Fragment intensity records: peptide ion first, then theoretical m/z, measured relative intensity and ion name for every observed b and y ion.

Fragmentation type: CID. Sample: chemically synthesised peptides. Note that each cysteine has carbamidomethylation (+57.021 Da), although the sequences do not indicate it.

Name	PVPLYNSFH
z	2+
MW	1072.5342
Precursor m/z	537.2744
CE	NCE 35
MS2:
156.077 : 1% "y1"
197.128 : 21% "b2"
407.265 : 1% "b4"
439.214 : 97% "y7^2"
488.748 : 2% "y8^2"
504.220 : 2% "y4"
667.283 : 5% "y5"
780.367 : 1% "y6"
877.420 : 100% "y7"
918.472 : 2% "b8"
$$$$

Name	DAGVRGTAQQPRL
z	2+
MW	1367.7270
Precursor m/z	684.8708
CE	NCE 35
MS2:
385.256 : 2% "y3"
428.717 : 3% "b9^2"
499.262 : 1% "b5"
513.314 : 2% "y4"
591.839 : 2% "y11^2"
619.323 : 4% "b12^2"
627.357 : 100% "y12^2"
641.373 : 3% "y5"
657.331 : 1% "b7"
712.410 : 2% "y6"
856.427 : 2% "b9"
870.479 : 8% "y8"
984.486 : 7% "b10"
$$$$

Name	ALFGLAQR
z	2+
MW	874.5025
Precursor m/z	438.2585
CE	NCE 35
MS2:
175.119 : 4% "y1"
185.128 : 21% "b2"
303.178 : 8% "y2"
332.197 : 11% "b3"
346.198 : 100% "y6^2"
374.215 : 28% "y3"
389.218 : 7% "b4"
402.740 : 4% "y7^2"
487.299 : 10% "y4"
502.302 : 18% "b5"
544.320 : 40% "y5"
573.340 : 6% "b6"
691.389 : 67% "y6"
701.398 : 4% "b7"
$$$$

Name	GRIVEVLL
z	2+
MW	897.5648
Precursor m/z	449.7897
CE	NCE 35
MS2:
132.102 : 6% "y1"
213.645 : 2% "b4^2"
245.186 : 15% "y2"
327.214 : 2% "b3"
344.254 : 3% "y3"
384.242 : 100% "b7^2"
421.279 : 3% "y7^2"
426.282 : 7% "b4"
473.297 : 3% "y4"
555.325 : 5% "b5"
654.393 : 31% "b6"
767.477 : 54% "b7"
$$$$

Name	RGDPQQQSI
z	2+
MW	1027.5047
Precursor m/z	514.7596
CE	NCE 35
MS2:
219.134 : 24% "y2"
329.157 : 20% "b3"
341.667 : 4% "b6^2"
347.193 : 15% "y3"
405.696 : 15% "b7^2"
426.210 : 4% "b4"
449.212 : 100% "b8^2"
475.251 : 12% "y4"
554.268 : 19% "b5"
682.327 : 30% "b6"
700.362 : 9% "y6"
810.385 : 45% "b7"
815.389 : 1% "y7"
897.417 : 10% "b8"
$$$$